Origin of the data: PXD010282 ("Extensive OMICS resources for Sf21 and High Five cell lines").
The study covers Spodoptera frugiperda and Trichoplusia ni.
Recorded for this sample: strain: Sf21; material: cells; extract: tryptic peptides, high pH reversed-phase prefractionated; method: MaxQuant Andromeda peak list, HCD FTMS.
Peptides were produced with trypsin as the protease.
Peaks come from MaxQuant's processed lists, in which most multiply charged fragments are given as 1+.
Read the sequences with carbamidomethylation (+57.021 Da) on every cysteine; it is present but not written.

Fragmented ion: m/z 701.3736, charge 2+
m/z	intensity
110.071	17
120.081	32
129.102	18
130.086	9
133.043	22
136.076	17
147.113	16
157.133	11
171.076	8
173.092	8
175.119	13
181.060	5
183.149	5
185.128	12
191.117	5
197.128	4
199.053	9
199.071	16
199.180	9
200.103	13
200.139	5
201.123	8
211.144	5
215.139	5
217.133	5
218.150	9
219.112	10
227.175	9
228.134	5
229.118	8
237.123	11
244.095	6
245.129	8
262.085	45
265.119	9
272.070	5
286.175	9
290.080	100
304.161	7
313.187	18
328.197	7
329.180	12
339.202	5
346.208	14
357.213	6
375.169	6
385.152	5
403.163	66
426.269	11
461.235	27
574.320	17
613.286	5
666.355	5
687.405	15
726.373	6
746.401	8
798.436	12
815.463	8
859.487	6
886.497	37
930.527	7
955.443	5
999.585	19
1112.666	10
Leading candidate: CELLAQLIDQAK
Confidence: 99%
Close rivals: none close
Modified residues: only the fixed ones | Monoisotopic mass: 1400.7334 Da | Precursor error: -0.5 ppm | Precursor neutral mass: 1400.733 Da | Order taken from the database: C1-E2
Matched peaks: 290.080 is b2, 403.163 is b3, 262.085 is a2, 886.497 is y8, 461.235 is y4, 133.043 is a1, 999.585 is y9, 129.102 is y1-H2O, 313.187 is int(LAQ), 574.320 is y5, 147.113 is y1, 687.405 is y6, 346.208 is y3, 200.103 is int(AQ), 329.180 is y3-NH3, 185.128 is int(LA), 798.436 is y7-NH3, 426.269 is int(LLAQ), 157.133 is int(LA-CO), 1112.666 is y10, 218.150 is y2, 227.175 is int(LL), 199.180 is int(LL-CO), 130.086 is y1-NH3, 815.463 is y7, 201.123 is y2-NH3, 229.118 is int(ID), 328.197 is y3-H2O, 244.095 is int(DQ), 375.169 is a3, 385.152 is b3-H2O, 272.070 is b2-H2O, 200.139 is y2-H2O